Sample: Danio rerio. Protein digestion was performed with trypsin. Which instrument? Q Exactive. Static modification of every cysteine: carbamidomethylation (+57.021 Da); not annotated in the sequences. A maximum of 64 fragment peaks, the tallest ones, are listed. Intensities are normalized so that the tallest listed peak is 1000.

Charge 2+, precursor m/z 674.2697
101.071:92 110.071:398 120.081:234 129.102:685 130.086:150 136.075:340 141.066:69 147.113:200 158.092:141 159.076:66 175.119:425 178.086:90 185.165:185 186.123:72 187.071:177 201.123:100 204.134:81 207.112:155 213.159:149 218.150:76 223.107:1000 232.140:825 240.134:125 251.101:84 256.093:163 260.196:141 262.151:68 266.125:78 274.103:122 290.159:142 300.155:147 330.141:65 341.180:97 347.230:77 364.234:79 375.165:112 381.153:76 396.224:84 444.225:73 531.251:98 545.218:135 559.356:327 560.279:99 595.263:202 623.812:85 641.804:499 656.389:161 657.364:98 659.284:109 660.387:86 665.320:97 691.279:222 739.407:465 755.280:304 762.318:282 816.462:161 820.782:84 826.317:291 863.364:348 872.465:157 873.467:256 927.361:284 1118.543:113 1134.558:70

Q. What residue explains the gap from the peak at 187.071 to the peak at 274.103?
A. The gap comes to 87.032. The residue that fits is serine (S), residue mass 87.032.

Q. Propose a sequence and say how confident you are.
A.
- ADSFTACSEM(+15.99)GR: 99%

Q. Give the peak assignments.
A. 175.119: y(1), 232.140: y(2), 755.280: y(6), 826.317: y(7), 927.361: y(8), 187.071: b(2), 274.103: b(3), 158.092: y(1)-NH3, 531.251: y(5)-CH4SO, 691.279: y(6)-CH4SO, 762.318: y(7)-CH4SO, 863.364: y(8)-CH4SO, 256.093: b(3)-H2O, 159.076: a(2), 120.081: imm F

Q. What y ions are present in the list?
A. y1, y2, y6, y7 and y8.

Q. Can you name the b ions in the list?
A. b2 and b3.

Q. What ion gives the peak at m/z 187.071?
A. The m/z 187.071 peak is b(2), meaning the first 2 residues (AD), charge 1+.

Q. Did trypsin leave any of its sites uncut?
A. Missed sites: 0.